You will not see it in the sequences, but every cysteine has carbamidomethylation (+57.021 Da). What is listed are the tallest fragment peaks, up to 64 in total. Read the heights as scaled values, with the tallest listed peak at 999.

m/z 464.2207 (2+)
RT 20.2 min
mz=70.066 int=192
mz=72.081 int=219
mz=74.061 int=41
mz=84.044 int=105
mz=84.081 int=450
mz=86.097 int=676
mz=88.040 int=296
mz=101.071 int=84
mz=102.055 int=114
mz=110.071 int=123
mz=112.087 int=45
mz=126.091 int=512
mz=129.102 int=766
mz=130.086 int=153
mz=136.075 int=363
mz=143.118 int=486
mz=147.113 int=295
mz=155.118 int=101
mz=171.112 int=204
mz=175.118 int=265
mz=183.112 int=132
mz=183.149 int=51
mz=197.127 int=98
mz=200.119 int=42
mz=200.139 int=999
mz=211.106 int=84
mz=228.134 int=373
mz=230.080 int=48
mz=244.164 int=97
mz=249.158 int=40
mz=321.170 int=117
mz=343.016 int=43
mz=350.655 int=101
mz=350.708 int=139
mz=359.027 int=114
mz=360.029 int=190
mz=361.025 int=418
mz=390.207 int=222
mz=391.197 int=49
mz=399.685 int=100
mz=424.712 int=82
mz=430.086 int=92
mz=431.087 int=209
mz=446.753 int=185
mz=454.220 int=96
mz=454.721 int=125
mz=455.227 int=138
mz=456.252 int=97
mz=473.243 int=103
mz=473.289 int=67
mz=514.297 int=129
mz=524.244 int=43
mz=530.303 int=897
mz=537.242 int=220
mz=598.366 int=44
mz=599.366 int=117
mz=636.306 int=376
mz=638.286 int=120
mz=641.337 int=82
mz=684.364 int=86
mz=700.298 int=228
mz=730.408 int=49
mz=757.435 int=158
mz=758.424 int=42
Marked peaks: [(200.139, "a2"), (86.097, "immonium L/I"), (636.306, "y6-CH4SO"), (228.134, "b2"), (136.075, "immonium Y"), (175.118, "y1"), (700.298, "y6"), (390.207, "y4"), (537.242, "y5"), (473.243, "y5-CH4SO"), (350.655, "y6++"), (211.106, "b2-NH3"), (391.197, "b3"), (112.087, "immonium R-NH3")]
Possible sequences: {"NLYM(ox)SAGR": 0.99}
Modifications: oxidation on M4 | Monoisotopic mass: 926.4280 Da | Precursor error: -1.2 ppm | Bond coverage: 4 of 7 | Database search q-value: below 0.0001 | Protein: Pyruvate dehydrogenase E1 component subunit beta (100120848, A0A7M7LM47) | Position in protein: 128-135 | Measured neutral mass: 926.427 Da | Stretches of unproven order: N1-L2, S5-G7

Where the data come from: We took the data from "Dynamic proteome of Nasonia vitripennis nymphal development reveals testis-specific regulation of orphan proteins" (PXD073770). The origin of the sample is Nasonia vitripennis. Proteolysis was carried out with trypsin. Instrument = Q Exactive HF.